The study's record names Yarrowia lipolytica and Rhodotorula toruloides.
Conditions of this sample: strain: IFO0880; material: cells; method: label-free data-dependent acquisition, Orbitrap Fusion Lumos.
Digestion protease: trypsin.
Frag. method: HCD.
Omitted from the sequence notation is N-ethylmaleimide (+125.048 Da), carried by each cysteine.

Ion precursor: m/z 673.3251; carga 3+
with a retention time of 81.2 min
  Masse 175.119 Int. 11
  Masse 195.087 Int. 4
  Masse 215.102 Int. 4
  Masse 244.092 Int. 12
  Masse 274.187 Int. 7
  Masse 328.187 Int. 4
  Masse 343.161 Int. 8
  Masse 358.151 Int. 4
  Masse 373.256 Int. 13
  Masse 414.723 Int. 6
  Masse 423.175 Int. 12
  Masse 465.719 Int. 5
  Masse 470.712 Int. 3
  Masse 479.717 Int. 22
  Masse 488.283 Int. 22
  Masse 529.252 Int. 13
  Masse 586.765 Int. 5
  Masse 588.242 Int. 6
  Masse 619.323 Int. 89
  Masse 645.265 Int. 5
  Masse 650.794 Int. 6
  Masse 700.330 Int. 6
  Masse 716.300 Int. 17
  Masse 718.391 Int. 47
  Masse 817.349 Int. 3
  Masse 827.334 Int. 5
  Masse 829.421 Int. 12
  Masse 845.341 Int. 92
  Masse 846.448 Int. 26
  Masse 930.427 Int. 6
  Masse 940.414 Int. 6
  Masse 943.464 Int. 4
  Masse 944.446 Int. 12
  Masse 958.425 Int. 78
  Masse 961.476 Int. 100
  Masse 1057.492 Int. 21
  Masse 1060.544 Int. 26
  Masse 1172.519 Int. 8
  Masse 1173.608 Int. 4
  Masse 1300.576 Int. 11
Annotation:
175.119 → y1 +R
274.187 → y2 +V
373.256 → y3 +V
488.283 → y4 +D
619.323 → y5 +M
718.391 → y6 +V
846.448 → y7 +Q
961.476 → y8 +D
1060.544 → y9 +V
195.087 → b2 +GH
358.151 → b3 +Y
588.242 → b5 +TE
645.265 → b6 +G
716.300 → b7 +A
845.341 → b8 +E
423.175 → b8++
958.425 → b9 +L
479.717 → b9++
1057.492 → b10 +V
529.252 → b10++
1172.519 → b11 +D
586.765 → b11++
1300.576 → b12 +Q
650.794 → b12++
700.330 → b13++ +V
829.421 → y7-NH3
414.723 → y7-H2O++
943.464 → y8-H2O
944.446 → y8-NH3
827.334 → b8-H2O
940.414 → b9-H2O
470.712 → b9-H2O++
817.349 → a8
930.427 → a9
215.102 → VD internal
244.092 → DQ internal
328.187 → LVD internal
343.161 → VDQ internal
Peptide: GHYTEGAELVDQVMDVVR
Confidence in the match: 99%
Modifications: none
Theoretical neutral mass: 2016.9575 Da
Explained intensity: 99%
Backbone bonds with an ion: 15 of 17